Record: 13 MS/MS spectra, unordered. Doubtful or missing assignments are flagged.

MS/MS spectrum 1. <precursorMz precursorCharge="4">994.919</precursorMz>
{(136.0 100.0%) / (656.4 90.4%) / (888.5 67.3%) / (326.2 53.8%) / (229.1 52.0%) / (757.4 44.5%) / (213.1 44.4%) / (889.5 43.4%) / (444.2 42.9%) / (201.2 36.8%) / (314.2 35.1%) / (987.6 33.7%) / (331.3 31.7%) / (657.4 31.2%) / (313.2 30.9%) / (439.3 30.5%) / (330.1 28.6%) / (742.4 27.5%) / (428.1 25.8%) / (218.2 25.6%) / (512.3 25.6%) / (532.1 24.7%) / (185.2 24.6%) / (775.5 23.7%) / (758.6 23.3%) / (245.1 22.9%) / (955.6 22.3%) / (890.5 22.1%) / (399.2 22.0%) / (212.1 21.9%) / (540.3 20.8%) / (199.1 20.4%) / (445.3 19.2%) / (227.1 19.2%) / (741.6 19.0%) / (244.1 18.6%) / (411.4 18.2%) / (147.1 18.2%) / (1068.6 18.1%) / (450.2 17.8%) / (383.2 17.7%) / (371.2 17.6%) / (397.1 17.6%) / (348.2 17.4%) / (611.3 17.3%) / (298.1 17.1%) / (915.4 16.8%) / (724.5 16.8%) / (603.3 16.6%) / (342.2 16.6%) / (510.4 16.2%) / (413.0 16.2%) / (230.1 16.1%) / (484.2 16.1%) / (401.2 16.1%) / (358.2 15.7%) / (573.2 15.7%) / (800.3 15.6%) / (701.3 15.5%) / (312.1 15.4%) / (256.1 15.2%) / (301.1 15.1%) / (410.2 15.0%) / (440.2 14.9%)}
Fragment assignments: none made
Plausible peptides: none found
Observed mass: 3975.647 Da

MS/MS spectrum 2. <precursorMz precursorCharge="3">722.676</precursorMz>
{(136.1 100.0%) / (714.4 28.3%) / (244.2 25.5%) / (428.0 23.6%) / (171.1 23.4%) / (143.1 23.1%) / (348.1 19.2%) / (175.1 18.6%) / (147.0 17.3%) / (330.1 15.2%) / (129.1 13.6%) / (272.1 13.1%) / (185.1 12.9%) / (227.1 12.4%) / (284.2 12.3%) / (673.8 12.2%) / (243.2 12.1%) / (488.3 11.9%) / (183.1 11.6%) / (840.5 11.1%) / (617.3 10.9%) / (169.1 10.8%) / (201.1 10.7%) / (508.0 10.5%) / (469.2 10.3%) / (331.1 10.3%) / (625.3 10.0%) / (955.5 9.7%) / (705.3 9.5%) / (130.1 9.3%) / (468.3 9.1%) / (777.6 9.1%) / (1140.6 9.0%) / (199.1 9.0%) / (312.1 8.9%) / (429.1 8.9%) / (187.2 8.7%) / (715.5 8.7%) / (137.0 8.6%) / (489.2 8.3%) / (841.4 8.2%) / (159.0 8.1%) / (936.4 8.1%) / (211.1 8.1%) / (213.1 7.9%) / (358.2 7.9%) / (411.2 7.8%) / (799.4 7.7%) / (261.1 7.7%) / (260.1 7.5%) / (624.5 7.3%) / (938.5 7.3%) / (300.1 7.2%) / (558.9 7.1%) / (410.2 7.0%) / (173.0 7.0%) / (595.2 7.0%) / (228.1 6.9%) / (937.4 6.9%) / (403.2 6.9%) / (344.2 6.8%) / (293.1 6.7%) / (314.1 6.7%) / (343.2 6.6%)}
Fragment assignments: 175.1 = y1; 201.1 = y3^2+; 488.3 = y4; 617.3 = y5; 714.4 = y6; 938.5 = y8; 171.1 = b2; 284.2 = b3; 799.4 = b8; 840.5 = y8-H3PO4; 955.5 = y9-H3PO4; 143.1 = a2; 777.6 = y15-H3PO4^2+ or y14^2+; 715.5 = y6 M+1
Plausible peptides:
1. AVLETPSTQGQDGS(ph)PESLIR selected as M+1: very strong
Bonds covered: 9 of 19
Protein: Cullin-9 (Cul9, Q80TT8)
Protein positions: 936-955
Organism: Mus musculus
Observed mass: 2165.006 Da (M+1 peak)

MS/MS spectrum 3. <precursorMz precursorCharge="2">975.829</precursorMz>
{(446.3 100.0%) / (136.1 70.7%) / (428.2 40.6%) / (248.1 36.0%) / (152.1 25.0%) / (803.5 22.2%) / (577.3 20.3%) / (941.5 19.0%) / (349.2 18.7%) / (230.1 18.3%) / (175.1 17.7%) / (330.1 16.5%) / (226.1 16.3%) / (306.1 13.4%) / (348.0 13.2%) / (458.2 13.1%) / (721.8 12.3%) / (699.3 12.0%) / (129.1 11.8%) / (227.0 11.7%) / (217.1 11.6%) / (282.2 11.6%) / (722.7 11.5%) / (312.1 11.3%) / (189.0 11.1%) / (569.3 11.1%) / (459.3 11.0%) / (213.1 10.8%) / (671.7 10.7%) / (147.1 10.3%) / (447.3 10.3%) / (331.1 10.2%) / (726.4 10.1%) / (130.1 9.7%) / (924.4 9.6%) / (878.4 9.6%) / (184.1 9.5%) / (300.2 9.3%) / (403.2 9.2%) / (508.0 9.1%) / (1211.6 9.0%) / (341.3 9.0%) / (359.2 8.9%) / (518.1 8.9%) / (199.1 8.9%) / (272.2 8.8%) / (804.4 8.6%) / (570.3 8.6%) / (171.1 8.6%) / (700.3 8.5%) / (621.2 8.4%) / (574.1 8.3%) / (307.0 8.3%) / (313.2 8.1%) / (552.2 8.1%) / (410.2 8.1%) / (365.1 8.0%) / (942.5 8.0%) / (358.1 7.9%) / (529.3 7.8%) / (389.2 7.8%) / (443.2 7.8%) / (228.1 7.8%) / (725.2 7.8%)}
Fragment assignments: 147.1 = y1; 248.1 = y2; 349.2 = y3; 446.3 = y4; 577.3 = y5; 803.5 = y7; 569.3 = y9^2+; 217.1 = b2; 129.1 = y1-H2O; 230.1 = y2-H2O; 428.2 = y4-H2O; 199.1 = b2-H2O; 189.0 = a2; 447.3 = y4 M+1; 804.4 = y7 M+1
Plausible peptides:
1. SENS(ph)STQS(ph)S(ph)PEMPTTK: very weak
2. SENS(ph)S(ph)TQSS(ph)PEMPTTK: very weak
3. SENSS(ph)TQS(ph)S(ph)PEMPTTK: very weak
4. SENS(ph)ST(ph)QSS(ph)PEMPTTK: very weak
Same sequence; the site is what is uncertain.
Observed mass: 1949.643 Da

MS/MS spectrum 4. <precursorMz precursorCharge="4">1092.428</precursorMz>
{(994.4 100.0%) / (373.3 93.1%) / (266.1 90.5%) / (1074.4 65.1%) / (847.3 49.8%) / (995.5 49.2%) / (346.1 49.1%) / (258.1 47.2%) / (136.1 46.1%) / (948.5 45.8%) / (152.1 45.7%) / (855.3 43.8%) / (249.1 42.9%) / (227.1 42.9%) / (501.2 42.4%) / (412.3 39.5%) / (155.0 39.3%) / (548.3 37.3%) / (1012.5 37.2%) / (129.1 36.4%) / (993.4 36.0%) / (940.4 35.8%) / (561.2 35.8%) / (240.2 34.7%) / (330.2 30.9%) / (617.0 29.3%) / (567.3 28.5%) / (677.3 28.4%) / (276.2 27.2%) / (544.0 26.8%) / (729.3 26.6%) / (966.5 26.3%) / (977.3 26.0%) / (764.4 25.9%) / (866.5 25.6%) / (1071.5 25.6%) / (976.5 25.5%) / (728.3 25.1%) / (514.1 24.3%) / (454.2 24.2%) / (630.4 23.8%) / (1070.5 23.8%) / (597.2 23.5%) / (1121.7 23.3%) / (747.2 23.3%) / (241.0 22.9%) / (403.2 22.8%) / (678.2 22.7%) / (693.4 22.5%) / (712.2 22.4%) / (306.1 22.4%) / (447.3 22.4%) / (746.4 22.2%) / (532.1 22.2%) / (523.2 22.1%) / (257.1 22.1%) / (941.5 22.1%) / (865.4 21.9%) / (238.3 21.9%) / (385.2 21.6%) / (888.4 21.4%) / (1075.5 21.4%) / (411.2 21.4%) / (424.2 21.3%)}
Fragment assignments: none made
Plausible peptides: unassigned
Observed mass: 4365.683 Da

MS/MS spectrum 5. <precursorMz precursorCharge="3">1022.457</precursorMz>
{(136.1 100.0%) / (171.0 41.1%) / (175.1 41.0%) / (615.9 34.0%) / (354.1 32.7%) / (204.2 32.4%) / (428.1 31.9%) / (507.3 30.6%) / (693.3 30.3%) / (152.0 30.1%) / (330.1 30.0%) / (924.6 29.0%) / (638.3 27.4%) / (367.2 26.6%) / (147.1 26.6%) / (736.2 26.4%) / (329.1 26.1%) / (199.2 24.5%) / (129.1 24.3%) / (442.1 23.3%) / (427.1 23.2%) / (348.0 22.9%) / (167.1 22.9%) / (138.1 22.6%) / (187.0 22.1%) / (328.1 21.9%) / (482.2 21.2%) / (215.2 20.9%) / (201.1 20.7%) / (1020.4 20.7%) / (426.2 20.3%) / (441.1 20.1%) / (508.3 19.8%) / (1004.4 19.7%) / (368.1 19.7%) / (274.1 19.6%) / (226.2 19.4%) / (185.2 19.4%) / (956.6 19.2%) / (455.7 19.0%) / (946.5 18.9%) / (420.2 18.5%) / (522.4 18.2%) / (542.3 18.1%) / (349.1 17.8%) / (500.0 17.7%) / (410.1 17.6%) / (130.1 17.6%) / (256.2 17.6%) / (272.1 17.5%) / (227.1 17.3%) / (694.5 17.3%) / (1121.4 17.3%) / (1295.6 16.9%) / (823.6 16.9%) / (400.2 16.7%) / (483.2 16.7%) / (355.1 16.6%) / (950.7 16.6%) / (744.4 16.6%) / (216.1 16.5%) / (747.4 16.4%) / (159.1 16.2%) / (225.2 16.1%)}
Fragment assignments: none made
Plausible peptides: unknown
Observed mass: 3064.349 Da

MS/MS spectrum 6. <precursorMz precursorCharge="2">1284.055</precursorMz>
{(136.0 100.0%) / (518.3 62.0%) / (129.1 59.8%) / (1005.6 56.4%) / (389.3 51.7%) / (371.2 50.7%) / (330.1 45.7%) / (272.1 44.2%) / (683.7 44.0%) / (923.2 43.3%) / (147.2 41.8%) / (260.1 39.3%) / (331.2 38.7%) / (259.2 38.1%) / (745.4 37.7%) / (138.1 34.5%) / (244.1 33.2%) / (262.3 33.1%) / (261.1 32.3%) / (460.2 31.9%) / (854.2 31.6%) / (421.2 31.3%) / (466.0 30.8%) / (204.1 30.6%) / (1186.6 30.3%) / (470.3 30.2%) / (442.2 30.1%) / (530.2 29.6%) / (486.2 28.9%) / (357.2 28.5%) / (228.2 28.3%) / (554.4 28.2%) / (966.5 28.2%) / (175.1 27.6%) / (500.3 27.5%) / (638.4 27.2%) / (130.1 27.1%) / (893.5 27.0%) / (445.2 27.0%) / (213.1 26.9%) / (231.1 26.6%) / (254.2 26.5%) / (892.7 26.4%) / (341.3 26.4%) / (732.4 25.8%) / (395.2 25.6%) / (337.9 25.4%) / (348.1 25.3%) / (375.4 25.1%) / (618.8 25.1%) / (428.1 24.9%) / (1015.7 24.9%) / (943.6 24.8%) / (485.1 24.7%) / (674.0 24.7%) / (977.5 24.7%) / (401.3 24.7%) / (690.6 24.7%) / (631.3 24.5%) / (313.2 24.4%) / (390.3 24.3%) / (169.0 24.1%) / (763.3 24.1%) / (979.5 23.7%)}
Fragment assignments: 147.2 = y1; 260.1 = y2; 389.3 = y3; 518.3 = y4; 631.3 = y5; 745.4 = y6; 1005.6 = y8; 732.4 = b12^2+; 129.1 = y1-H2O; 500.3 = y4-H2O; 313.2 = b3-H3PO4; 442.2 = b4-H3PO4; 618.8 = b11-H3PO4^2+; 136.0 = Y immonium
Plausible peptides:
1. S(ph)KDEEADSDNYEVLFNLEELK: weak
2. SKDEEADS(ph)DNYEVLFNLEELK: very weak
3. SKDEEADSDNY(ph)EVLFNLEELK: very weak
Same sequence; the site is what is uncertain.
Protein: Prolyl endopeptidase-like (Prepl, Q8C167)
Protein positions: 130-150
Organism: Mus musculus
Observed mass: 2566.095 Da

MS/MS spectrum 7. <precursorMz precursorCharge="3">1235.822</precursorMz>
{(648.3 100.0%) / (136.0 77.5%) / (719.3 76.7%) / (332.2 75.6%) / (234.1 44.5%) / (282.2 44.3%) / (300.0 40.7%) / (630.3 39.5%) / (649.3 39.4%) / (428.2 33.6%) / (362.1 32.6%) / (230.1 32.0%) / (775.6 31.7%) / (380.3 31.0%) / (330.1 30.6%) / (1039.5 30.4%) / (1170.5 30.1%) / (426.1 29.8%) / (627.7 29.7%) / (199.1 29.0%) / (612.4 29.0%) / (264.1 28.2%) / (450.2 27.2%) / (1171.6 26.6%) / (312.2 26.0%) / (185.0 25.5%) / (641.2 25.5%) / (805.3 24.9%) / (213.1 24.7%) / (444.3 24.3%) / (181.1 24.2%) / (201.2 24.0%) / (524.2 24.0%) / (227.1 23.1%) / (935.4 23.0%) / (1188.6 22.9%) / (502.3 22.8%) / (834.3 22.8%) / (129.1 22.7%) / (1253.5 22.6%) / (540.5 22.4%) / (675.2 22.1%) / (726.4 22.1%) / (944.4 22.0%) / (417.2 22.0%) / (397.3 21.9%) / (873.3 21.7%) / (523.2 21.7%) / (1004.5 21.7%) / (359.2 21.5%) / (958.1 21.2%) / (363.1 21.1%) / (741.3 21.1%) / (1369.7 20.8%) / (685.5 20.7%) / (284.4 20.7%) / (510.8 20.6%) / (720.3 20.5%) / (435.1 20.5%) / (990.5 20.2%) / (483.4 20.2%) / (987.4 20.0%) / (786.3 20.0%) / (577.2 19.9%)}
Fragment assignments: none made
Plausible peptides: no confident match
Observed mass: 3704.444 Da

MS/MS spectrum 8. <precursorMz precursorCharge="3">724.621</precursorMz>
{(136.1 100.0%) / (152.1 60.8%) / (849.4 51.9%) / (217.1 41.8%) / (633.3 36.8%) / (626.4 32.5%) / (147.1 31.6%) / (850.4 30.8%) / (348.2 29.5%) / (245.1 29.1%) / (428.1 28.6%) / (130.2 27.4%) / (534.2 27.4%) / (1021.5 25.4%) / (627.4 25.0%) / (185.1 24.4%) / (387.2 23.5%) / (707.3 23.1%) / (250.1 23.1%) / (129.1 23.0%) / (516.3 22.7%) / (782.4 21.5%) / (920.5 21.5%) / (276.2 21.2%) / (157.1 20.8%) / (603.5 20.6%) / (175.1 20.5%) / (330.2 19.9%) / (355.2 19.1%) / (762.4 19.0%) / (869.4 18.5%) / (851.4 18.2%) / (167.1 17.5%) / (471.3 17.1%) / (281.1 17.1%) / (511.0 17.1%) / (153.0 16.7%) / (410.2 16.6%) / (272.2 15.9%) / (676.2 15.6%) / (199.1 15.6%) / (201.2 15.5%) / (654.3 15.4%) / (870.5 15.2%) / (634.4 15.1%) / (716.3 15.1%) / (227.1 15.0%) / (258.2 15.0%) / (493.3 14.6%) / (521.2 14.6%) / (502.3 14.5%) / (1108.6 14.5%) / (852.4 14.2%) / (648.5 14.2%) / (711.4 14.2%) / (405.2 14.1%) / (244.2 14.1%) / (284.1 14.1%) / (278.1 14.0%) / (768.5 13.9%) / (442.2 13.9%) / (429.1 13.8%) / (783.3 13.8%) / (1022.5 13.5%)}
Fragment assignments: 147.1 = y1; 276.2 = y2; 405.2 = y3; 534.2 = y4; 633.3 = y5; 762.4 = y6; 849.4 = y7; 920.5 = y8; 1021.5 = y9; 1108.6 = y10; 603.5 = y11^2+; 245.1 = b2; 626.4 = b13^2+; 129.1 = y1-H2O; 258.2 = y2-H2O; 387.2 = y3-H2O; 227.1 = b2-H2O; 284.1 = b3-H2O; 428.1 = b5-H3PO4; 654.3 = b7-H3PO4; 782.4 = b9-H3PO4; 869.4 = b10-H3PO4; 217.1 = a2; 634.4 = y5 M+1; 783.3 = b9-H3PO4 M+1; 850.4 = y7 M+1; 1022.5 = y9 M+1
Plausible peptides:
1. DEGGS(ph)PEGASPSTASEVEEEK: weak
2. DEGGSPEGAS(ph)PSTASEVEEEK: very weak
Same sequence; the site is what is uncertain.
Protein: Patatin-like phospholipase domain-containing protein 6 (Pnpla6, Q3TRM4)
Protein positions: 1315-1335
Organism: Mus musculus
Observed mass: 2170.841 Da

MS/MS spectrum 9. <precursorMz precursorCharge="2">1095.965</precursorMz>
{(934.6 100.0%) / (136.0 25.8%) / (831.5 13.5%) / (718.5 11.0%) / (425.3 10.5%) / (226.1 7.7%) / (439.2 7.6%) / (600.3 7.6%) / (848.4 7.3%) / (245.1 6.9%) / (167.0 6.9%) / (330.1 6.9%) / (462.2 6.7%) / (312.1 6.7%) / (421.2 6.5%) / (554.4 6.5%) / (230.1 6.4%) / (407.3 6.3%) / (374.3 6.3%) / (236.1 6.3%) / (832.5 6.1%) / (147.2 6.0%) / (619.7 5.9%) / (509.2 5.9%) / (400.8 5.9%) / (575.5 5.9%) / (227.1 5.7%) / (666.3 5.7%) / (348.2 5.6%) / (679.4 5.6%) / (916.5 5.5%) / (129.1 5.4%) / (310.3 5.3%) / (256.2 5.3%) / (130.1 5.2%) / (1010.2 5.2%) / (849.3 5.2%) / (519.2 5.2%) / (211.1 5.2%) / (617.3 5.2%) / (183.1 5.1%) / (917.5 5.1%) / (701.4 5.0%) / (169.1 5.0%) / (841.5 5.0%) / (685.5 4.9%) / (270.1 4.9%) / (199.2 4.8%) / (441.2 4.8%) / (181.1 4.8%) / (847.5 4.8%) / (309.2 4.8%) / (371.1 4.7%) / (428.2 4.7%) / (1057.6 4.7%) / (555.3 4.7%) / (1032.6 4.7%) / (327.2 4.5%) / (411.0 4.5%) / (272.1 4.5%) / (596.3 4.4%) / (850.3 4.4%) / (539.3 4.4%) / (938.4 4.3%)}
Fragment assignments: none made
Plausible peptides: unknown
Observed mass: 2189.915 Da

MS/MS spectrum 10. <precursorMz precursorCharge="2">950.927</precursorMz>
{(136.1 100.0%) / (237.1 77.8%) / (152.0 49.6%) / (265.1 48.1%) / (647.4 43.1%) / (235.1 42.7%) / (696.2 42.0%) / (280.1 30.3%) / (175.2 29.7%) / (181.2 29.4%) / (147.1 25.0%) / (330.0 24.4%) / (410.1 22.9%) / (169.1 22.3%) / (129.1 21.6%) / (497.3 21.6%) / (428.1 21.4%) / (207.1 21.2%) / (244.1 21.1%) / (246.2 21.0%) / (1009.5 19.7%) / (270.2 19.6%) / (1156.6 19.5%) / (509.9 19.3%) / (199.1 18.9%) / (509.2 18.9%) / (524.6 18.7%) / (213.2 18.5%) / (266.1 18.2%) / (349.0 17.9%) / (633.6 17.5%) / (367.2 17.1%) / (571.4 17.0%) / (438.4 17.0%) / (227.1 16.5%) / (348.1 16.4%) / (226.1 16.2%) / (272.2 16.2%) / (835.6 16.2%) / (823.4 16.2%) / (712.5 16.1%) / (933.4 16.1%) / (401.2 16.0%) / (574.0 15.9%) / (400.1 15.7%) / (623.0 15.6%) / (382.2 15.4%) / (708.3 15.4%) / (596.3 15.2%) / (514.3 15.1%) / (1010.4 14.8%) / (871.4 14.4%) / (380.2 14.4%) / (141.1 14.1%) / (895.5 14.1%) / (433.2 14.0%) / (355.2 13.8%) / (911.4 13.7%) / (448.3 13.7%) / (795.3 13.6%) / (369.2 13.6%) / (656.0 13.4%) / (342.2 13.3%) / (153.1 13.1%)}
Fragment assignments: none made
Plausible peptides: unknown
Observed mass: 1899.839 Da

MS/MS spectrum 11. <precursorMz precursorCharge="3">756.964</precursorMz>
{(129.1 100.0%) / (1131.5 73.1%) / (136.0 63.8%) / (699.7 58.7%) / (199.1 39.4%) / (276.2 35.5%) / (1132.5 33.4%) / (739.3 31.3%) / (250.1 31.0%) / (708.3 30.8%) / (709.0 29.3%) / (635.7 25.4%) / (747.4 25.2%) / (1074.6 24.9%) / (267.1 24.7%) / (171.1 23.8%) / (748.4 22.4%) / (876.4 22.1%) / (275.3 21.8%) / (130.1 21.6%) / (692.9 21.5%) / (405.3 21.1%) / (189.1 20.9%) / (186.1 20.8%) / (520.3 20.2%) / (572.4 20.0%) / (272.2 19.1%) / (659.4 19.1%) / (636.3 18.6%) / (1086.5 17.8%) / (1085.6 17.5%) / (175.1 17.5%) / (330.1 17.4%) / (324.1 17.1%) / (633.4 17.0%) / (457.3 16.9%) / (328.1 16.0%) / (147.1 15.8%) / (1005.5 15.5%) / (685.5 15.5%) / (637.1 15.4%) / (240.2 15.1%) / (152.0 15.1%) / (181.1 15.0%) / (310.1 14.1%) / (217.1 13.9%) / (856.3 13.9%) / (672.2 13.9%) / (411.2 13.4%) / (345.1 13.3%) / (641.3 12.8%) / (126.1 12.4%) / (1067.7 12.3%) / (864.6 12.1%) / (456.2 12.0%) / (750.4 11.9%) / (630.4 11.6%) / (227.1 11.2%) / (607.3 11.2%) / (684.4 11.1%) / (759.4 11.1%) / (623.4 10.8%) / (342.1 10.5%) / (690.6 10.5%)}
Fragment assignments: 147.1 = y1; 275.3 = y2; 856.3 = y7; 641.3 = y10^2+; 217.1 = b2; 129.1 = y1-H2O; 457.3 = y4-H3PO4; 572.4 = y5-H3PO4; 199.1 = b2-H2O; 328.1 = b3-H2O; 672.2 = b6-H2O; 189.1 = a2; 708.3 = b18^3+ or y18-H2O^3+
Plausible peptides:
1. ESEDNDLGKES(ph)EGEDS(ph)LKK: strong
2. ES(ph)EDNDLGKESEGEDS(ph)LKK: very weak
Same sequence; the site is what is uncertain.
Bonds covered: 5 of 18
Protein: 17S U2 SnRNP complex component HTATSF1 (Htatsf1, Q8BGC0)
Protein positions: 518-536
Organism: Mus musculus
Observed mass: 2267.870 Da

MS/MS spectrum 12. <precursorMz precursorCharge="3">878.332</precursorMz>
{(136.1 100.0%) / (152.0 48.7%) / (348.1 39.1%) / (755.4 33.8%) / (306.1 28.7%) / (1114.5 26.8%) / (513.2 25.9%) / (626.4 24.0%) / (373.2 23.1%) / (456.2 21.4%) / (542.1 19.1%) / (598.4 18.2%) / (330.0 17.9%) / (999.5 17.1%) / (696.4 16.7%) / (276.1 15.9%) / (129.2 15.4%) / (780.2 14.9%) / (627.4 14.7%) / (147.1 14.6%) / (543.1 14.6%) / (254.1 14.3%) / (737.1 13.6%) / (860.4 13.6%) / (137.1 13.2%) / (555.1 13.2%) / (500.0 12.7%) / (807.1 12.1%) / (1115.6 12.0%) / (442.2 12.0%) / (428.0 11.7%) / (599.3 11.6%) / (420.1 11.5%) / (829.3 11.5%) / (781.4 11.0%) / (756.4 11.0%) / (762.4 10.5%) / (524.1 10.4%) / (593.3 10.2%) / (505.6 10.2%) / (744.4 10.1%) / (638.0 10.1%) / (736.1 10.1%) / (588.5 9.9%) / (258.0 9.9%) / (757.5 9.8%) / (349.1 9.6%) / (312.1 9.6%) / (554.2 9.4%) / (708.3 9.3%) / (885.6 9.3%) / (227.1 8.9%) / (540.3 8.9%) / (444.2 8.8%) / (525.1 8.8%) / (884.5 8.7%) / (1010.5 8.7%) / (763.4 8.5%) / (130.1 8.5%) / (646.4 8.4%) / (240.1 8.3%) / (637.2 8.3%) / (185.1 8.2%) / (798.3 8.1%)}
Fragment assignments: none made
Plausible peptides: not identified
Observed mass: 2631.974 Da

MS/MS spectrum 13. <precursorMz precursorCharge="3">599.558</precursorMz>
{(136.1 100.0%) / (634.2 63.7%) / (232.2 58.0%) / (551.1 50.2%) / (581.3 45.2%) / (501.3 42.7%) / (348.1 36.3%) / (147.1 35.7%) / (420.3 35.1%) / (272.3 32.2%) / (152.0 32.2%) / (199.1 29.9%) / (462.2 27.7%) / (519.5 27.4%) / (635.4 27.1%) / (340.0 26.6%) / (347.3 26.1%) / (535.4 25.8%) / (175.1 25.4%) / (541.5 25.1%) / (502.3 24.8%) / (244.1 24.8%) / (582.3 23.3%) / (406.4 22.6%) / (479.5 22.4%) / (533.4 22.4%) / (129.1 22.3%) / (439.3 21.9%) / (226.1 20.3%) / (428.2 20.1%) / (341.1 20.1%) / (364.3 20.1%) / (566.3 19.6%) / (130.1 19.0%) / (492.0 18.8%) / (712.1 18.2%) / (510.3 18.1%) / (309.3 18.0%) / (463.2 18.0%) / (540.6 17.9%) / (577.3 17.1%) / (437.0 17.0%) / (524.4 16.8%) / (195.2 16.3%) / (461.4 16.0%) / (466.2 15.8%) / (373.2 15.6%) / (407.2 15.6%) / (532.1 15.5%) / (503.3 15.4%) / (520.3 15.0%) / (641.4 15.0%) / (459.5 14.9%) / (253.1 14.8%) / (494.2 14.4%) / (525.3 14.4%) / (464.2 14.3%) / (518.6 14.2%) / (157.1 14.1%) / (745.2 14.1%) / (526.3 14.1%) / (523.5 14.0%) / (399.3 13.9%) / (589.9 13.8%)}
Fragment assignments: 175.1 = y1; 232.2 = y2; 462.2 = y4; 577.3 = y5; 634.2 = y6; 364.3 = b3; 533.4 = b10-H3PO4^2+; 635.4 = y6 M+1
Plausible peptides:
1. LIHGEDSDS(ph)EGDDDGR: weak
2. LIHGEDS(ph)DSEGDDDGR: weak
Same sequence; the site is what is uncertain.
Protein: (E3-independent) E2 ubiquitin-conjugating enzyme UBE2O (Ube2o, Q6ZPJ3)
Protein positions: 76-91
Organism: Mus musculus
Observed mass: 1795.652 Da

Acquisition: The sample was obtained from Mus musculus. The instrument used was Orbitrap Fusion Lumos. Low-resolution MS/MS; allow 0.5 m/z on fragment masses.